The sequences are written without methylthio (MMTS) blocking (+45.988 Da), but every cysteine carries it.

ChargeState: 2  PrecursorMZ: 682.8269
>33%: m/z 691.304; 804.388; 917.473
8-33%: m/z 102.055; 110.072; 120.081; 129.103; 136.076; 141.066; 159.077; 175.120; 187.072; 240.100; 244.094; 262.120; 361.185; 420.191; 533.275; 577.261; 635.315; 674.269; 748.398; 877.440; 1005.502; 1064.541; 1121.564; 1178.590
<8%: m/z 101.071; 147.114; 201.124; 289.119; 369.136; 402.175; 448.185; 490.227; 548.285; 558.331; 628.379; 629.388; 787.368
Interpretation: GEGGFLLNSEGER
Match probability: 0.99
Monoisotopic mass: 1363.6368 Da; Matched intensity: 68%; Source protein: Succinate dehydrogenase [ubiquinone] flavoprotein subunit 2, mitochondrial (YJL045W, P47052); Precursor neutral mass: 1363.639 Da; Residues whose order the peaks leave open: G1-E2, G11-E12
Fragment matches: imm(E) at 102.055; imm(F) at 120.081; a2 at 159.077; y1 at 175.120; b2 at 187.072; b3 at 244.094; internal GGF at 262.120; y3 at 361.185; a5 at 420.191; b5 at 448.185; y4 at 490.227; y5 at 577.261; y6 at 691.304; y7-NH3 at 787.368; y7 at 804.388; y8 at 917.473; y9 at 1064.541; y10 at 1121.564; y11 at 1178.590

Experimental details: The sample was prepared from Saccharomyces cerevisiae. Protein cleavage by trypsin.